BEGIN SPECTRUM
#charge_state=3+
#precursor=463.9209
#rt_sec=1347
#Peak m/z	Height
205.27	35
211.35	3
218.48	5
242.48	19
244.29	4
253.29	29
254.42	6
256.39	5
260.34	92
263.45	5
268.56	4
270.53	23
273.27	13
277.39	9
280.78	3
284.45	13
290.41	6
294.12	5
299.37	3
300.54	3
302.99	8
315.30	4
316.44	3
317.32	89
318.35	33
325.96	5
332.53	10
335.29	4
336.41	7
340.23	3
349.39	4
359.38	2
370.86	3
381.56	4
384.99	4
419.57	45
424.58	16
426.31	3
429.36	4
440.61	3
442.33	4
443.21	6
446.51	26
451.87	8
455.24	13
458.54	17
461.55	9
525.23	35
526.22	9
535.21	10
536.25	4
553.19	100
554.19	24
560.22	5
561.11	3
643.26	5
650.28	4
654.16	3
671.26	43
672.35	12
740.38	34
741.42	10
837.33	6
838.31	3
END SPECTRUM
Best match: LRPGEPPT(-h2o)VENAK
ID confidence: fairly confident
Molecular formula: C61H100N18O19
Theoretical neutral mass: 1388.7412 Da
Backbone bonds with an ion: 7 of 12
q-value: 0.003
Protein's organism: Bacillus subtilis
Residues whose order the peaks leave open: L1-R2, P3-G4, P7-V9, A12-K13
Assignments: 218.48 -> y2, 242.48 -> a2, 253.29 -> b2-NH3, 270.53 -> b2, 277.39 -> b5^2+, 325.96 -> b6^2+, 332.53 -> y3, 419.57 -> y8^2+, 424.58 -> b4, 461.55 -> y4

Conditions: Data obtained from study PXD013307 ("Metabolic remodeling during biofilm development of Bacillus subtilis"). Sample origin: Bacillus subtilis subsp. subtilis NCIB 3610 = ATCC 6051 = DSM 10. Sample details: strain: NCIB 3610; material: pellicle biofilm cells; time: 32 h. Proteolytic enzyme: trypsin. Fragmentation was done with HCD. Low-resolution MS/MS; allow 0.5 m/z on fragment masses.